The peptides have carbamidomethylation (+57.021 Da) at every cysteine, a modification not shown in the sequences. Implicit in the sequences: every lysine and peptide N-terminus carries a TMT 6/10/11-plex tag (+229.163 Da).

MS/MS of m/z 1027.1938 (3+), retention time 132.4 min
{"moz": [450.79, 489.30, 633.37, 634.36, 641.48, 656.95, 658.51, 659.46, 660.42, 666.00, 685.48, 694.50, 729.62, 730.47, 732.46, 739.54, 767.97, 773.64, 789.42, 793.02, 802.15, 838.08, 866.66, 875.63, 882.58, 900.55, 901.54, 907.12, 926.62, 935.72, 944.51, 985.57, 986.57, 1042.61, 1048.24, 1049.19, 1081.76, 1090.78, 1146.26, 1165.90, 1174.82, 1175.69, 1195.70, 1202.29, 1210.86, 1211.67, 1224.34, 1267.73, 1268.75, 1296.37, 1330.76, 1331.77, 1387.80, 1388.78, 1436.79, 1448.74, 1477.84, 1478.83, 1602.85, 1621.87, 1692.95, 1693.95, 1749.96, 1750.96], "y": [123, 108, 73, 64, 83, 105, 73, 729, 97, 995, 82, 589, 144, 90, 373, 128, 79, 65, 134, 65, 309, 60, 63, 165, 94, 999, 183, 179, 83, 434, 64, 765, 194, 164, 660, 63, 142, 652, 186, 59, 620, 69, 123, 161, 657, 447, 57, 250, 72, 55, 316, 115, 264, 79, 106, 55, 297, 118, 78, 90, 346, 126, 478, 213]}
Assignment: GSDGSVGPVGPAGPIGSAGP(ox)P(ox)GFP(ox)GAP(ox)GP(ox)K [likely]
Precursor neutral mass: 3078.560 Da
Peak assignments: y7^2 450.79, b3 or y2 489.30, b5 633.37, y4-H2O 641.48, y4 659.46, y4 M+1 660.42, y11^2 666.00, y12^2 694.50, b6 732.46, b15^2 739.54, b16^2 767.97, y14^2 773.64, b7 789.42, y15-H2O^2 793.02, y15^2 802.15, b18-H2O^2 838.08, b19-H2O^2 866.66, b19^2 875.63, y7-H2O 882.58, y7 900.55, y7 M+1 901.54, y17^2 907.12, y18-H2O^2 926.62, y18^2 935.72, b9 985.57, b9 M+1 986.57, b10 1042.61, y21^2 1048.24, b23-H2O^2 1081.76, b23^2 1090.78, y23^2 1146.26, y24-H2O^2 1165.90, y24^2 1174.82, b26-H2O^2 1202.29, b12 or b26^2 1210.86, y25^2 1224.34, y11 1330.76, y11 M+1 1331.77, y12 1387.80, y12 M+1 1388.78, b15 1477.84, b15 M+1 1478.83, y15 1602.85, b17 1621.87, b18 1692.95, b18 M+1 1693.95, b19 1749.96, b19 M+1 1750.96

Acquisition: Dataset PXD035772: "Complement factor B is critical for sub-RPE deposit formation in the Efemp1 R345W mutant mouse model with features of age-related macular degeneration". Sample source (organism): Mus musculus. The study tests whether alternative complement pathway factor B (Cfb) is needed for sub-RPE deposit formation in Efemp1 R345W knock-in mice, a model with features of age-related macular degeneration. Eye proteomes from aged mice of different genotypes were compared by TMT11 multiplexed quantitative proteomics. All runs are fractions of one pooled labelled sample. Enzymatic digestion was performed using trypsin. Run on Orbitrap Fusion Lumos, fragmented with CID. Fragment masses are of low resolution, good to about 0.5 m/z.